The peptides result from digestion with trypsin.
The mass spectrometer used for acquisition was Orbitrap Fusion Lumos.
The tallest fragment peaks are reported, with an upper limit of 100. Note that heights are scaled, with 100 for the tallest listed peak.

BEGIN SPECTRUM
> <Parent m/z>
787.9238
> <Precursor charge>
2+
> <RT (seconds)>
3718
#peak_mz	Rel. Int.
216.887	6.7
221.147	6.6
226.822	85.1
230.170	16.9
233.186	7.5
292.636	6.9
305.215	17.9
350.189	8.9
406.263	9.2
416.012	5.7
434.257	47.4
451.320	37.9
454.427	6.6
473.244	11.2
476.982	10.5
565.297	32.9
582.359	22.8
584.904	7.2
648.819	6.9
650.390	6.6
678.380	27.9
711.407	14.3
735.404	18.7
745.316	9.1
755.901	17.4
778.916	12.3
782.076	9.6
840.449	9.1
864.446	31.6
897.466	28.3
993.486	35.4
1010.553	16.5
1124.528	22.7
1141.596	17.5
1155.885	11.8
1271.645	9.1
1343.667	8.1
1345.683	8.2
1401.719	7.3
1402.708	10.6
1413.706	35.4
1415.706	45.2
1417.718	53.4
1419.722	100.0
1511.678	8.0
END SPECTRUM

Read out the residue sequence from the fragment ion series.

At charge 2+, a precursor m/z of 787.9238 gives a neutral mass of 1573.833 Da.

In the y series, reading runs from the C-terminus and begins at water plus a proton (19.018):
y1 451.320: +432.302 = K(+304.21)
y2 582.359: +131.039 = M
y3 711.407: +129.048 = E
y4 840.449: +129.042 = E
y5 897.466: +57.017 = G
y6 1010.553: +113.087 = L/I
y7 1141.596: +131.043 = M
From the final y ion to the full peptide (MH+): 433.24 = maybe E, after taking off the terminal +304.21

b series, N-terminal residue first, counted from a proton (1.007):
b1 434.257: +433.250 = maybe E, after taking off the terminal +304.21
b2 565.297: +131.040 = M
b3 678.380: +113.083 = L/I
b4 735.404: +57.024 = G
b5 864.446: +129.042 = E
b6 993.486: +129.040 = E
b7 1124.528: +131.042 = M
(MH+ - H2O) less the final b ion: 432.30 = K(+304.21)

Combined: {433.250}MLGEEMK(+304.21). These steps give only the mass of each gap. L is written for L/I.

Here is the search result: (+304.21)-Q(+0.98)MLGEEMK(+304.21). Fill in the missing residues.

433.250: (+304.21)-Q(+0.98), 433.250 by calculation
Peptide mass: 1573.834 Da (calculated).

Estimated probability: 99%
Annotated peaks: 434.257: b1, 451.320: y1, 993.486: b6, 565.297: b2, 864.446: b5, 897.466: y5, 678.380: b3, 582.359: y2, 1124.528: b7, 735.404: b4, 305.215: intact tag, 1141.596: y7, 1010.553: y6, 711.407: y3, 778.916: precursor-H2O++, 406.263: a1, 840.449: y4, 650.390: a3